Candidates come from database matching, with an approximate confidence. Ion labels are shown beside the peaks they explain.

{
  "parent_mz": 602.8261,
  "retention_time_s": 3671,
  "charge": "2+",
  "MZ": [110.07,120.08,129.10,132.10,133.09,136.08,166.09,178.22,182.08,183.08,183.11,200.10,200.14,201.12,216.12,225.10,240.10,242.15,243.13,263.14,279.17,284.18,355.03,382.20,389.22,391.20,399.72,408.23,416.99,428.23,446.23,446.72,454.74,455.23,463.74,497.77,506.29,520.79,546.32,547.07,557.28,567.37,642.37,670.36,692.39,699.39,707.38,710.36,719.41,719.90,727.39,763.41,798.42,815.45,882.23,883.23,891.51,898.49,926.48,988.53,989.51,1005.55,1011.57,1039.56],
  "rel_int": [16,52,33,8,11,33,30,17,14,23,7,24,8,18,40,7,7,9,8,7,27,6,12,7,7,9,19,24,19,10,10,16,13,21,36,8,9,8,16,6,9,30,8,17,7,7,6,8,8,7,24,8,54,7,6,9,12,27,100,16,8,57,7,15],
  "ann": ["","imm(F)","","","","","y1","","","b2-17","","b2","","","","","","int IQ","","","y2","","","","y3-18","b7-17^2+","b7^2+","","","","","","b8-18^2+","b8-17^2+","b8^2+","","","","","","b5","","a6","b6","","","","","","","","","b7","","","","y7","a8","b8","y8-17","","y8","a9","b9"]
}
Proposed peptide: AQNSRIQQLF
Conf.: 99%
Elemental formula: C52H85N17O16
Mass error: +1.3 ppm
Share of listed intensity explained: 53%
Bond coverage: 7 of 9
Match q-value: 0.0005
Protein: Angiopoietin-related protein 4 (ANGPTL4, Q9BY76)
Position in protein: 111-120
Precursor neutral mass: 1203.638 Da
Order taken from the database: A1-Q2, S4-R5

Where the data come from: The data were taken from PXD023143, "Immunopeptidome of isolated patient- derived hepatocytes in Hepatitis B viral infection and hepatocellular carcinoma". The sample is from Homo sapiens. The study maps HLA class I peptides presented by primary hepatocytes isolated from liver tissue of patients with HBV infection and/or hepatocellular carcinoma, to find HBV-derived and tumour-associated antigen peptides for immunotherapy. Hepatocytes from tumour-free and tumour tissues were isolated without perfusion, HLA-I complexes were immunoprecipitated, and the eluted peptides were identified by LC-MS/MS. The sample: extract: HLA-I bound peptides (immunoprecipitation). Digestion: none; peptides measured without protease treatment. Instrument: Orbitrap Fusion Lumos, HCD.